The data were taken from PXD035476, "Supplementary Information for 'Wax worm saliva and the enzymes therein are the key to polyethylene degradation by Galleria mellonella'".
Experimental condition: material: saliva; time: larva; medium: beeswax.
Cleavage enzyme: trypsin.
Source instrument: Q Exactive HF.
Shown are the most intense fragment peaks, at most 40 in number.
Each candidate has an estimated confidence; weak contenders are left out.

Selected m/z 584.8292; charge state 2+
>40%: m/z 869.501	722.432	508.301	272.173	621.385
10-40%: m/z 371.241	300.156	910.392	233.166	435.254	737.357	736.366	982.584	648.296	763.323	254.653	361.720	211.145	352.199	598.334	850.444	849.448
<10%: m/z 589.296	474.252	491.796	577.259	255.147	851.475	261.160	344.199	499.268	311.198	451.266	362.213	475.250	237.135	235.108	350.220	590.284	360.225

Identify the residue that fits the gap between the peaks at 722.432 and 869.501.
The two peaks differ by 147.069; this matches phenylalanine (F), residue mass 147.068.

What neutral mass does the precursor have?
Neutral mass: 1167.644 Da; formula: (m/z − 1.00728) × 2.

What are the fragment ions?
272.173 y2 +PR, 371.241 y3 +V, 508.301 y4 +H, 621.385 y5 +L, 311.198 y5++, 722.432 y6 +T, 361.720 y6++, 869.501 y7 +F, 435.254 y7++, 982.584 y8 +I, 491.796 y8++, 300.156 b3 +GEI, 255.147 y2-NH3, 237.135 int. HV, 350.220 int. LHV, 352.199 int. TLH, 451.266 int. TLHV, 499.268 int. FTLH

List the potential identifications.
GEIFTLHVPR (confidence 0.99)
Apparently also in the isolation window: LFFDAGSEER, 2+, precursor 585.78. Ions: 261.160 b2, 577.259 y5, 648.296 y6, 763.323 y7, 910.392 y8